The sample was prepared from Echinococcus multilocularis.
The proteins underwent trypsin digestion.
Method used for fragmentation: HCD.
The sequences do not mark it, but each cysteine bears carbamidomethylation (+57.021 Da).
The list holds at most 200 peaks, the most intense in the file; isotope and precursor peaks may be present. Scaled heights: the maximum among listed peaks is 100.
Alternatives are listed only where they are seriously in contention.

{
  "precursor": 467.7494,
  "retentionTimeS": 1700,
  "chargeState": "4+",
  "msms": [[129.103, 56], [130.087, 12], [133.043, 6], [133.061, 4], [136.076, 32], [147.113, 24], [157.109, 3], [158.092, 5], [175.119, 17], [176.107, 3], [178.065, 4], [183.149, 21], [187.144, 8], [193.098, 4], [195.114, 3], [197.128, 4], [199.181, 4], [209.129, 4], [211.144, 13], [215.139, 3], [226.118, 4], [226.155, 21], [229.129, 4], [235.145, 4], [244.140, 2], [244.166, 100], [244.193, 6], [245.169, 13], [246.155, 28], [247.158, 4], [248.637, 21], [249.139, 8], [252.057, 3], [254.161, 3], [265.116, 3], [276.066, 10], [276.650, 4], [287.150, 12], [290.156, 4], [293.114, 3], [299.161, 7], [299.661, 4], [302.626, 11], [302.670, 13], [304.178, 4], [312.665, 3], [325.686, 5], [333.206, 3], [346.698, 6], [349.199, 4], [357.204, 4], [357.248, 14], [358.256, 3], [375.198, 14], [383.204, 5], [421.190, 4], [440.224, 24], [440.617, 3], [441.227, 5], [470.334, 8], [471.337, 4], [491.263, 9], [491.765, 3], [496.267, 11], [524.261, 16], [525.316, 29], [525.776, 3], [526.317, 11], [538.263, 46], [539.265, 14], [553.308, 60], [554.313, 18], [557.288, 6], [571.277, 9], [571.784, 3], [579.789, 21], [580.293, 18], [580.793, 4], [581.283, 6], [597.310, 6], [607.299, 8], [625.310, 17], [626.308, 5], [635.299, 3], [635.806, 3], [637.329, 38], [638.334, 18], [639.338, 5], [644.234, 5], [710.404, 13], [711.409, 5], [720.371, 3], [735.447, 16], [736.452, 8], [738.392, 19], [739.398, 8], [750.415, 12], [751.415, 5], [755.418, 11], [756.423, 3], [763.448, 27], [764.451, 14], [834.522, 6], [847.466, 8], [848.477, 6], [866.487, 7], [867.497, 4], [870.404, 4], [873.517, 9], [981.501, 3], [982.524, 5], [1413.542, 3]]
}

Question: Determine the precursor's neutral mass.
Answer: Multiplying (m/z − 1.00728) by 4 gives a neutral mass of 1866.968 Da.

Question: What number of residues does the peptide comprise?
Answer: Number of residues: 15.

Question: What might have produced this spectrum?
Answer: FRGYTIKDCQELLPK 99%

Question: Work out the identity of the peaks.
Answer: 129.103 is y(1)-H2O | 130.087 is y(1)-NH3 | 133.043 is Imm-C(cam) | 136.076 is Imm-Y | 147.113 is y(1) | 226.155 is y(2)-H2O | 244.166 is y(2) | 245.169 is y(2) iso1 | 287.150 is b(2)-NH3 | 304.178 is b(2) | 333.206 is a(3) | 357.248 is y(3) | 470.334 is y(4) | 471.337 is y(4) iso1 | 491.263 is b(8)++ | 491.765 is b(8)++ iso1 | 496.267 is a(4) | 524.261 is b(4) | 557.288 is y(9)-NH3++ | 571.277 is b(9)++ | 597.310 is a(5) | 607.299 is b(5)-H2O | 625.310 is b(5) | 635.299 is b(10)++ | 635.806 is b(10)++ iso1 | 710.404 is y(6)-NH3 | 711.409 is y(6)-NH3 iso1 | 738.392 is b(6) | 739.398 is b(6) iso1 | 866.487 is b(7) | 867.497 is b(7) iso1
Probably mixed in: RPEGIPLVYEAR, charge 3, m/z 467.26; its peaks: 175.119 is y(1) | 246.155 is y(2) | 254.161 is b(2) | 375.198 is y(3) | 383.204 is b(3) | 440.224 is b(4) | 538.263 is y(4) | 553.308 is b(5) | 637.329 is y(5) | 750.415 is y(6) | 763.448 is b(7) | 847.466 is y(7)